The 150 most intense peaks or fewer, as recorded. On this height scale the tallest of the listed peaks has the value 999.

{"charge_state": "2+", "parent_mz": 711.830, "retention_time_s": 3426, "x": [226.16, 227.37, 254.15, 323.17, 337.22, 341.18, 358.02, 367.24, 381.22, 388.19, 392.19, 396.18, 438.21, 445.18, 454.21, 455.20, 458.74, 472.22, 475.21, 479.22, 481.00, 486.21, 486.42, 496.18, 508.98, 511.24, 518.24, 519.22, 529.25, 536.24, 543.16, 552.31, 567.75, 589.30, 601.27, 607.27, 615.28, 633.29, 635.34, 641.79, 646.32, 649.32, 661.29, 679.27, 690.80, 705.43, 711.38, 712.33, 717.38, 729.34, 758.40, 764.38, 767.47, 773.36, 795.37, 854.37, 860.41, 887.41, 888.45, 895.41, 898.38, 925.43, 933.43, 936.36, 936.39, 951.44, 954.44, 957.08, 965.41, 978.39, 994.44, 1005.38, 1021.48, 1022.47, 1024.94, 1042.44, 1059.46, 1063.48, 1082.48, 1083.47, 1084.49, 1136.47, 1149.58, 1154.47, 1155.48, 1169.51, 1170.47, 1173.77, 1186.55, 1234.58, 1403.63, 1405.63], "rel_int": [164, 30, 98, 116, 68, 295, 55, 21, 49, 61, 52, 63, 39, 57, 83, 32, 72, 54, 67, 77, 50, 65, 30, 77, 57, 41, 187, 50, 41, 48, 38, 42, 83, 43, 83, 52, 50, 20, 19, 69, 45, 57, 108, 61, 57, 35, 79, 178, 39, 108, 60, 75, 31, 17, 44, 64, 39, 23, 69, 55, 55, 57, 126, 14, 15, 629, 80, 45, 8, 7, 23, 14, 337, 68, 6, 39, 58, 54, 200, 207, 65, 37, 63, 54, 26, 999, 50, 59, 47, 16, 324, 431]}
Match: [Delta:H(2)C(2)]-NLSMGMNLGNMSK - 90%
Monoisotopic mass: 1421.6465 Da
Matched intensity: 44%
Stretches of unproven order: M6-N7, N10-K13
Peak labels:
y11	1169.51
y9	951.44
b3	341.18
y10+i	1083.47
y10	1082.48
y5-18	518.24
a2	226.16
y9-18	933.43
b3-18	323.17
b2	254.15
b4-18	454.21
y4	479.22
y12^2	641.79
y6	649.32
b4	472.22
y5-17	519.22
y5	536.24
b5-18	511.24
b5	529.25
b4-17	455.20
b8	887.41
y12-17^2	633.29

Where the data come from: The analysed material came from Arabidopsis thaliana. The study tests whether a human PCNA nanobody-based chromobody can track the two Arabidopsis PCNA isoforms, and whether AtPCNA1 and AtPCNA2 form a complex. Flower buds from plants expressing PCNA1-TagRFP and from wild-type Col-0 controls were cross-linked and immunoprecipitated with RFP-Trap beads, and the co-purified proteins were identified by mass spectrometry. Sample details: material: flower buds; genotype: pPCNA1-PCNA1-TagRFP expressing; treatment: pull-down with RFP-Trap; extract: formaldehyde cross-linked RFP-Trap immunoprecipitate. Enzymatic digestion was performed using trypsin. Instrument | timsTOF Pro 2.